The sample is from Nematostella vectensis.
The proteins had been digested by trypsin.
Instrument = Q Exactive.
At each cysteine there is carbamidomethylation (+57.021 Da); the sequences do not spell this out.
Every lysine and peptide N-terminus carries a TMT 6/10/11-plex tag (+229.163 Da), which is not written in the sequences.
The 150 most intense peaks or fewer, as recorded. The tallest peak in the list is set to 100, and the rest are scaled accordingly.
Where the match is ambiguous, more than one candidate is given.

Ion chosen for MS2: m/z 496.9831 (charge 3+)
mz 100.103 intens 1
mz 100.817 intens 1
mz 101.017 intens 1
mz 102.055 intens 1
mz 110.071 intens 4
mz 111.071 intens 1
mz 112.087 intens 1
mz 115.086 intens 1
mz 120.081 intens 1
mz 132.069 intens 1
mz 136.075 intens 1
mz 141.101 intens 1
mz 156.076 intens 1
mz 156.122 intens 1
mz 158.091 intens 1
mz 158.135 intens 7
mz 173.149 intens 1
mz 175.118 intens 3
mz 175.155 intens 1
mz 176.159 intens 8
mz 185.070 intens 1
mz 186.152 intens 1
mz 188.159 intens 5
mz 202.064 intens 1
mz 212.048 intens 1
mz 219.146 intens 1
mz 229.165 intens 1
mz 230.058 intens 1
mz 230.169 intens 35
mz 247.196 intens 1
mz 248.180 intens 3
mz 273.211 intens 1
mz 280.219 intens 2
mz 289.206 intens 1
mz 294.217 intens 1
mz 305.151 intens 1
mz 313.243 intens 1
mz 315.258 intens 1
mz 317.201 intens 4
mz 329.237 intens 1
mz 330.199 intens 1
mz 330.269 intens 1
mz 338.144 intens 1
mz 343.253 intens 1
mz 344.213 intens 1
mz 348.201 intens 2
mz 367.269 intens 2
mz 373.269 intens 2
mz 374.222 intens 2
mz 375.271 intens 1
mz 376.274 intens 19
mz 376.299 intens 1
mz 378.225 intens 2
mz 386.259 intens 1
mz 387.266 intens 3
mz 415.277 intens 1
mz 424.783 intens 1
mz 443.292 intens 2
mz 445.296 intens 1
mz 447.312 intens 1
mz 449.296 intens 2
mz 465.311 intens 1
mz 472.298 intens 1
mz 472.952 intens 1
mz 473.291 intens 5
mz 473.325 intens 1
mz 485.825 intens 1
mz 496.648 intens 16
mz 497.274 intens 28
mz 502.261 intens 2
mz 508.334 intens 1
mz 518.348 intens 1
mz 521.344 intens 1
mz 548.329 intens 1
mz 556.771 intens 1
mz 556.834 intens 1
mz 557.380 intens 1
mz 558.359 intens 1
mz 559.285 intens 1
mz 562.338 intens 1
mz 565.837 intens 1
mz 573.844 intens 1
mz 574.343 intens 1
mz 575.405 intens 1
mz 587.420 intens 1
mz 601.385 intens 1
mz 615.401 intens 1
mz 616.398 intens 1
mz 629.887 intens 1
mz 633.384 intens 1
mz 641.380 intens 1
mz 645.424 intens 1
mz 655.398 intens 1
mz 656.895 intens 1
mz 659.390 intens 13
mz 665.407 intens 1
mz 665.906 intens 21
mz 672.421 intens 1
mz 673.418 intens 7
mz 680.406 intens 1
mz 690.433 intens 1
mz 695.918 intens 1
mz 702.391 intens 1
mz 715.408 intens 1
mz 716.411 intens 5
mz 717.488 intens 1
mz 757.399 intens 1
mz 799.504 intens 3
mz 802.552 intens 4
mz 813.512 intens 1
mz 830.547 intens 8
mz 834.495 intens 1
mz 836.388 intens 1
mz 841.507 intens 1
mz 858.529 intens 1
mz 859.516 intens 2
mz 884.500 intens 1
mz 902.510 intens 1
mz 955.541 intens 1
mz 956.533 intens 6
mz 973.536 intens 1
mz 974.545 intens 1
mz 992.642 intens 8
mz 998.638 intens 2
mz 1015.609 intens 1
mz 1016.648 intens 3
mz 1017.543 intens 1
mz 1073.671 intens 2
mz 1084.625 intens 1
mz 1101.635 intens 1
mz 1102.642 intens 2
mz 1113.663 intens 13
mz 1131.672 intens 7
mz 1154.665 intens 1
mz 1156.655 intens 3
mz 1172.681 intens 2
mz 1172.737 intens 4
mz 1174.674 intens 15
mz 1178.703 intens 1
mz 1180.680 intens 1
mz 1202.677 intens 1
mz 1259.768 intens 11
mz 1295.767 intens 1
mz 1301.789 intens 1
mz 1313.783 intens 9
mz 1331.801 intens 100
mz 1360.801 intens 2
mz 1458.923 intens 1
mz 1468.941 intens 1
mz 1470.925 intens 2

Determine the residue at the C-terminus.
K (lysine).

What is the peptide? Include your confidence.
SGVKPADK
Estimated confidence: 99%

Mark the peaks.
376.274: y(1); 562.338: y(3); 659.390: y(4); 330.199: y(4)^2+; 1016.648: y(5); 558.359: y(6)^2+; 1172.737: y(7); 317.201: b(1); 374.222: b(2); 473.291: b(3); 830.547: b(4); 998.638: b(6); 1113.663: b(7); 641.380: y(4)-18; 548.329: b(7)-18^2+; 289.206: a(1); 445.296: a(3); 802.552: a(4); 230.169: whole tag

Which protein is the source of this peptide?
Thiaminase-2/PQQC domain-containing protein (NEMVEDRAFT_v1g240789, A7RUI4), residues 16 to 23.